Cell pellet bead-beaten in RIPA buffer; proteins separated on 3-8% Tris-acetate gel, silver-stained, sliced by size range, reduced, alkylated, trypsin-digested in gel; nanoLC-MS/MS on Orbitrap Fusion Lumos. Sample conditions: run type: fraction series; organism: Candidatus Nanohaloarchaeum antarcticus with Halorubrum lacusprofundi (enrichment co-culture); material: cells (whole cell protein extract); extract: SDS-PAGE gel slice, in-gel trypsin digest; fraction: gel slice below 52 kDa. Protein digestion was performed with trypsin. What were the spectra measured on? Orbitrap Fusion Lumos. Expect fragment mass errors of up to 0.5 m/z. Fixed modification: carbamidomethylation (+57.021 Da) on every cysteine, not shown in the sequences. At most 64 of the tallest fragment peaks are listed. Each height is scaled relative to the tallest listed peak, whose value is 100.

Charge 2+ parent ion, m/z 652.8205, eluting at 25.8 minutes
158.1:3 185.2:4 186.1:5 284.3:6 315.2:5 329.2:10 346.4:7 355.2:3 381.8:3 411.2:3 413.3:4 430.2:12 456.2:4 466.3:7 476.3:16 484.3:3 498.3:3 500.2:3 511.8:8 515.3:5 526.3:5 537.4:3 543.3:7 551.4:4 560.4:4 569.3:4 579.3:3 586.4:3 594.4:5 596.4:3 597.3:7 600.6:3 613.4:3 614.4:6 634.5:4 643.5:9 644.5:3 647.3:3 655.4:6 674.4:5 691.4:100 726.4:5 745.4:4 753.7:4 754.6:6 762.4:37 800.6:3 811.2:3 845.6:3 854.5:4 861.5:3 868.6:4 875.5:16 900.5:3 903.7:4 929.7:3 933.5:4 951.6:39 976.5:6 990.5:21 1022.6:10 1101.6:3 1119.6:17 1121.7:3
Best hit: NAEDLAPGAHPGR, 0.99
Modified residues: none
Elemental formula: C54H85N19O19
Precursor error: -0.4 ppm
Matched intensity: 60%
Backbone bonds with an ion: 9 of 12
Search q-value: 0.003
Measured neutral mass: 1303.626 Da
Termini: one end was not made by the enzyme
Residues whose order the peaks leave open: N1-A2, P11-R13
Matched peaks:
691.4	y7
762.4	y8
990.5	y10
1119.6	y11
875.5	y9
430.2	b4
329.2	y3
643.5	parent-H2O(2+)
597.3	b6-NH3
543.3	b5
466.3	y4
614.4	b6
976.5	b10
186.1	b2
594.4	y6
674.4	y7-NH3
515.3	a5
526.3	b5-NH3
315.2	b3
413.3	b4-NH3
560.4	y11(2+)
745.4	y8-NH3
381.8	y8(2+)
1101.6	y11-H2O
537.4	y5